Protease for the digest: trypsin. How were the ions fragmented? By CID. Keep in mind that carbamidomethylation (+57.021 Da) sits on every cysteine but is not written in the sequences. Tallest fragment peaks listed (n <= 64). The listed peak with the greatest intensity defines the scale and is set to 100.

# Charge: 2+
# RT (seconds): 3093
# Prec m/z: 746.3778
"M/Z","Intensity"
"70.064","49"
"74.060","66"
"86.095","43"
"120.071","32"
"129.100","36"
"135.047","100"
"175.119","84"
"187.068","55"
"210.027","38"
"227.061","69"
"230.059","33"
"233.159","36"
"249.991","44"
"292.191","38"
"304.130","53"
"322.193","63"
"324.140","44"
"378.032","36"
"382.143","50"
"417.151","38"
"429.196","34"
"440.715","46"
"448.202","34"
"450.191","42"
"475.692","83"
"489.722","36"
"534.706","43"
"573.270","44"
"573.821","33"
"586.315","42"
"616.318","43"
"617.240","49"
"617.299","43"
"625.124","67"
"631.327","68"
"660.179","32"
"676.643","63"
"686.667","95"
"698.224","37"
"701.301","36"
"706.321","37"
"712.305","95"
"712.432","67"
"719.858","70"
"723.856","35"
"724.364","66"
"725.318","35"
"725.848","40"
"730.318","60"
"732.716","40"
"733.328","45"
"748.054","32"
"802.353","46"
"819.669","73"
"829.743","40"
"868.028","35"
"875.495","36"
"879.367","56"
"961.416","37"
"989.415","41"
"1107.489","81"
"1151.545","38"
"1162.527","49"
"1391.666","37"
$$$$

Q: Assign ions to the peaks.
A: 70.06 immonium P, 74.06 a1, 86.10 immonium L/I, 175.12 y1, 382.14 b6-NH3(2+), 489.72 b8(2+), 573.82 y9(2+), 617.24 b5, 631.33 y10(2+), 712.43 y6, 875.50 y7, 879.37 b7, 961.42 b8-NH3, 1107.49 b9

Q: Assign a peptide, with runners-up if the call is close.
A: TEDDRYVVEIPR, probability 99%

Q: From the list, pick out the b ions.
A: b5, b7, b8 and b9.

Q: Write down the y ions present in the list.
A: y1, y6, y7, y9 and y10.

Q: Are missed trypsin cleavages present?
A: 1, namely after R5.

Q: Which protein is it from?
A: Deoxyribonuclease (HFX_0728, I3R2J1), residues 17 to 28.